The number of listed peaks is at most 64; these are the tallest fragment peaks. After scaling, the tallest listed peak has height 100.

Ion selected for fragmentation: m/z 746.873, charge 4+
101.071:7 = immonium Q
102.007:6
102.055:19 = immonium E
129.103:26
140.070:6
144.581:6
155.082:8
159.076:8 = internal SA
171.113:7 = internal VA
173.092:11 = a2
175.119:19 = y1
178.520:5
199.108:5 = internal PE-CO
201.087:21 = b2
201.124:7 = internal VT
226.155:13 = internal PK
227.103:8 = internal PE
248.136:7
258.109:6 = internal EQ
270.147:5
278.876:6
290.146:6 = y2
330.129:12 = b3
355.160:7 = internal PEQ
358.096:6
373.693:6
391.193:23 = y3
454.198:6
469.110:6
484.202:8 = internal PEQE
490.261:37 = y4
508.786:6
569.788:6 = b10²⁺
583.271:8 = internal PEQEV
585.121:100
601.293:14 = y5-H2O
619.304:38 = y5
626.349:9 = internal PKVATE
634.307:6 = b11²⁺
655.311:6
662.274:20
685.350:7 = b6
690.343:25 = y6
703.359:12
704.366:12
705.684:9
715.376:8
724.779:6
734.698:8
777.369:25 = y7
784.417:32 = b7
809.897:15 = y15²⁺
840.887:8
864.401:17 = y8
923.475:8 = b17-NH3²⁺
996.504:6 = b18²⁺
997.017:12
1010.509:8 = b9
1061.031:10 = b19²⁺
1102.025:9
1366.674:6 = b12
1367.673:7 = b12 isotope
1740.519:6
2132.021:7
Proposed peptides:
* AEEIKNVPEQEVPKVATEESSAEVTDR (0.99)
PTMs: none
Elemental formula: C125H206N34O50
Monoisotopic mass: 2983.4622 Da
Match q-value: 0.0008
Source protein: Dehydrin ERD14 (ERD14, P42763)
Observed mass: 2983.463 Da
Order not fixed by the main ion series: A1-E2, I4-N6, P8-E9, P13-E18

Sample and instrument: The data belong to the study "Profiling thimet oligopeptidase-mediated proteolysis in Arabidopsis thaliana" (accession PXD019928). Origin (species): Arabidopsis thaliana. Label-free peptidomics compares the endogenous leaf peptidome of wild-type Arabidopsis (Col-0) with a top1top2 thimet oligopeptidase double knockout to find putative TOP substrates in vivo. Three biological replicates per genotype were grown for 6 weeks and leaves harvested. Sample conditions: strain: Col-0; material: leaf (rosette); genotype: wild type; time: 6 weeks; extract: TCA/acetone extract, SCX peptide enrichment. The proteins were cleaved with trypsin. Instrument for these spectra: Q Exactive HF-X.